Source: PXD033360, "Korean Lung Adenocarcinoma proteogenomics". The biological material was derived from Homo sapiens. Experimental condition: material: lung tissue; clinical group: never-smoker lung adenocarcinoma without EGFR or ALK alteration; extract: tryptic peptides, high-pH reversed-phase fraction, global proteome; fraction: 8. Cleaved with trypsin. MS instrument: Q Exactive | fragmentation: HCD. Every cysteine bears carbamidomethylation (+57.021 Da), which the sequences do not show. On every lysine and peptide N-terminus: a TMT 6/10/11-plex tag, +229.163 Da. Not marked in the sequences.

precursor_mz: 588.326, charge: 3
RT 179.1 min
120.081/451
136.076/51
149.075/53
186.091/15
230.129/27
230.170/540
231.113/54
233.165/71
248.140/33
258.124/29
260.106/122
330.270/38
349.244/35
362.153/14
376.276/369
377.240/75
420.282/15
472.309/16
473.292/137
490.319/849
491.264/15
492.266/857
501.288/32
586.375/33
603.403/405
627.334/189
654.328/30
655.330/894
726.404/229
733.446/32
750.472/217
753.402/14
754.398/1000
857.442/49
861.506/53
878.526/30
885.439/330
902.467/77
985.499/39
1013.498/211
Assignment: FDYVMQFLNK 0.99
Molecular formula: C78[13C]8H129N15[15N]2O20S | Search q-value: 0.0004 | Protein match: Glutaminase kidney isoform, mitochondrial (GLS, O94925) | Neutral mass: 1761.956 Da | Residues the ladder does not order: none
Ion assignments: 120.08 = immonium F, 136.08 = immonium Y, 230.17 = whole tag, 260.11 = int MQ, 349.24 = a1, 376.28 = y1, 377.24 = b1, 472.31 = y2-H2O, 473.29 = y2-NH3, 490.32 = y2, 492.27 = b2, 586.38 = y3-NH3, 603.40 = y3, 627.33 = a3, 655.33 = b3, 726.40 = a4, 733.45 = y4-NH3, 750.47 = y4, 754.40 = b4, 857.44 = a5, 861.51 = y5-NH3, 878.53 = y5, 885.44 = b5, 985.50 = a6, 1013.50 = b6